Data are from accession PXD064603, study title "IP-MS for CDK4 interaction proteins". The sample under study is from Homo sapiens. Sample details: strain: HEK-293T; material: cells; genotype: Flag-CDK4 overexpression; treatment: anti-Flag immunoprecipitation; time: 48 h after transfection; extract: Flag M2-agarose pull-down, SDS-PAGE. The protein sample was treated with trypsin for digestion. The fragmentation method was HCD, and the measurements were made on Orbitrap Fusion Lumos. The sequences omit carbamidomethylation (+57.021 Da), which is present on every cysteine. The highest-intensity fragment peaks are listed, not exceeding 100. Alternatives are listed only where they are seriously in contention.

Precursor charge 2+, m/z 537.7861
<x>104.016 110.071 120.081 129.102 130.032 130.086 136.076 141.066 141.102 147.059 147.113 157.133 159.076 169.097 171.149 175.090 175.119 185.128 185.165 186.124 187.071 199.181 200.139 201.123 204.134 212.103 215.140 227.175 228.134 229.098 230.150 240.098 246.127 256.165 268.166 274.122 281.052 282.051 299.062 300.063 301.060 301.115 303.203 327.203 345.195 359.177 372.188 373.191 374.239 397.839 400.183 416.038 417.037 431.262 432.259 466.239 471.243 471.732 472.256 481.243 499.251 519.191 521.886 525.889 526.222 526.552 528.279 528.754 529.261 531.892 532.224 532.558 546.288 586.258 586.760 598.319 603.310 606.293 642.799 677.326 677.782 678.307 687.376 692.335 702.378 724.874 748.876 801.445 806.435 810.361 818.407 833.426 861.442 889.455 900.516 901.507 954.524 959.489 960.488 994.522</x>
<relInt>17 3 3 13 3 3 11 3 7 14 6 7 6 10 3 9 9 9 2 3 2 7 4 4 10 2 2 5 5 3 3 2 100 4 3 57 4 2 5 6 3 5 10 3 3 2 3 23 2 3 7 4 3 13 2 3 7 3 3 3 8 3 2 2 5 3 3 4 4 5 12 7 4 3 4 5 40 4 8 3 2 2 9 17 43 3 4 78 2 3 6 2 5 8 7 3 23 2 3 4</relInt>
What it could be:
1. CLVVGDGAVGK - 70%
Neutral mass: 1073.558 Da
Explained peaks: 147.113 (y(1)), 204.134 (y(2)), 303.203 (y(3)), 374.239 (y(4)), 431.262 (y(5)), 546.288 (y(6)), 603.310 (y(7)), 702.378 (y(8)), 801.445 (y(9)), 274.122 (b(2)), 373.191 (b(3)), 472.256 (b(4)), 129.102 (y(1)-H2O), 130.086 (y(1)-NH3), 186.124 (y(2)-H2O), 528.279 (y(6)-H2O), 246.127 (a(2)), 345.195 (a(3)), 228.134 (internal GAV), 256.165 (internal VVG), 301.115 (internal GDGA)